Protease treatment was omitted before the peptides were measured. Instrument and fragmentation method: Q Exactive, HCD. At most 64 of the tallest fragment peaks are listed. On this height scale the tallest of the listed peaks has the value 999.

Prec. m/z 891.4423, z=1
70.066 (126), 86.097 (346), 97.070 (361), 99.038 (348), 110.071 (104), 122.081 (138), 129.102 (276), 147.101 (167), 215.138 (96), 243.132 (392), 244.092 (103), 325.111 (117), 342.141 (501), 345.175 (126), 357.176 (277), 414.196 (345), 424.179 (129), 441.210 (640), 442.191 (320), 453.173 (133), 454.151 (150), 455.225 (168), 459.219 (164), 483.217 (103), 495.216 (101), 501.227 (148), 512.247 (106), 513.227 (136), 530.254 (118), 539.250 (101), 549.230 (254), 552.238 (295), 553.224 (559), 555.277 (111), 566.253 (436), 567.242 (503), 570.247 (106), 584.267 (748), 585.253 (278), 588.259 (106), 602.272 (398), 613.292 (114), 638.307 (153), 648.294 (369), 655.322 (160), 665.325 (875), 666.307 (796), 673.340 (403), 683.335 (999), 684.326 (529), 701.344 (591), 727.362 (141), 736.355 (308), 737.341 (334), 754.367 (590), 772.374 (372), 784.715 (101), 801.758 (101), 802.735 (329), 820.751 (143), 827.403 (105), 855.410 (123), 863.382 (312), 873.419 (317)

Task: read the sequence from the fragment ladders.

Precursor at m/z 891.4423 and 1+, hence neutral mass 890.435 Da.

b ladder, starting at 1.007 for a proton, read from the N-terminus:
b2 243.132: +242.125 = a gap (could be E + L/I, or K + N, in either order)
b3 357.176: +114.044 = N
b4 414.196: +57.020 = G
b5 501.227: +87.031 = S
b6 602.272: +101.045 = T
b7 701.344: +99.072 = V
b8 772.374: +71.030 = A
(MH+ - H2O) less the final b ion: 101.06 = T

These singly charged ions give only part of the sequence: (242.125 Da)NGSTVAT.

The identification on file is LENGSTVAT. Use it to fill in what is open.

- LE: calculated 242.127, observed 242.125
Peptide mass: 890.435 Da (calculated).

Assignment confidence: confident, 99%
Annotated peaks:
ion	m/z
immonium L/I	86.097
a2+	215.138
b2+	243.132
int GSTV	345.175
b3+	357.176
b4+	414.196
b5-H2O+	483.217
b5+	501.227
b6-H2O+	584.267
b6-NH3+	585.253
b6+	602.272
b7-H2O+	683.335
b7-NH3+	684.326
b7+	701.344
b8-H2O+	754.367
b8+	772.374
precursor-H2O+	873.419